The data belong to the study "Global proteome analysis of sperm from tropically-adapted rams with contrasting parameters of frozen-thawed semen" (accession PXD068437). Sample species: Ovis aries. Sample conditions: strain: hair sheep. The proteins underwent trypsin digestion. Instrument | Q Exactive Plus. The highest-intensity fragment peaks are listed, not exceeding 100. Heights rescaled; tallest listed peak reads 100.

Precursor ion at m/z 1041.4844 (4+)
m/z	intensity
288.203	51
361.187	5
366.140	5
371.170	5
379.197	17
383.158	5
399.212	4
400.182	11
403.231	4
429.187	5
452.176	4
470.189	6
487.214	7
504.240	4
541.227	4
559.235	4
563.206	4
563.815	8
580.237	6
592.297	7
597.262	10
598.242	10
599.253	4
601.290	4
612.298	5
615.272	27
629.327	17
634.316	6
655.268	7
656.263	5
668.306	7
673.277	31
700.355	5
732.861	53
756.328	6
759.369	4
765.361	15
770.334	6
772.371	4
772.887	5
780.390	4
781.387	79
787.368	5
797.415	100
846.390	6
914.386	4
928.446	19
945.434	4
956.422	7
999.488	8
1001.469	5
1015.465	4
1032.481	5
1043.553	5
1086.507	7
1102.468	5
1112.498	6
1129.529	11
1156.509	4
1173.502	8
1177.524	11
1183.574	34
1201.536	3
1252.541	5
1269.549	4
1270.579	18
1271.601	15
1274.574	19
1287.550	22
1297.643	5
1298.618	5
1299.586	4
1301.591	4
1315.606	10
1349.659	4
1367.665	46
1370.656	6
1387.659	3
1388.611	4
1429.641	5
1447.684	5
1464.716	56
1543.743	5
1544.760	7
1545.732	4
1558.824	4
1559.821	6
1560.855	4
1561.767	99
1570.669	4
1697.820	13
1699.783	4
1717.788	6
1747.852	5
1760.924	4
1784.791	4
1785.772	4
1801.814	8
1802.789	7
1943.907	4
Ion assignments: 288.203 y2; 371.170 internal PWS; 379.197 internal PPPS; 383.158 b4-NH3; 399.212 y7++; 400.182 b4; 403.231 y3; 429.187 internal NQW; 470.189 b5-NH3; 487.214 b5; 559.235 internal PSDSTA; 592.297 y11++; 597.262 b6-H2O; 598.242 b6-NH3; 612.298 y5-NH3; 615.272 b6; 629.327 y5; 700.355 y6; 732.861 y14++; 772.371 y15-H2O++; 780.390 y7-NH3; 781.387 y15++; 797.415 y7; 914.386 b9; 928.446 y8; 999.488 y9; 1102.468 b11; 1173.502 b12; 1183.574 y11; 1269.549 b13-H2O; 1287.550 b13; 1349.659 y13-H2O; 1367.665 y13; 1447.684 y14-NH3; 1464.716 y14; 1543.743 y15-H2O; 1544.760 y15-NH3; 1561.767 y15; 1570.669 b15; 1717.788 y33-NH3++; 1747.852 y16
Rank 1: ANVDSQPSDSTANPWSSAGSTLNQWPPPSPSAMPAPEDLR (confidence 99%)
Molecular formula: C178H268N50O64S
Bonds covered: 20 of 39
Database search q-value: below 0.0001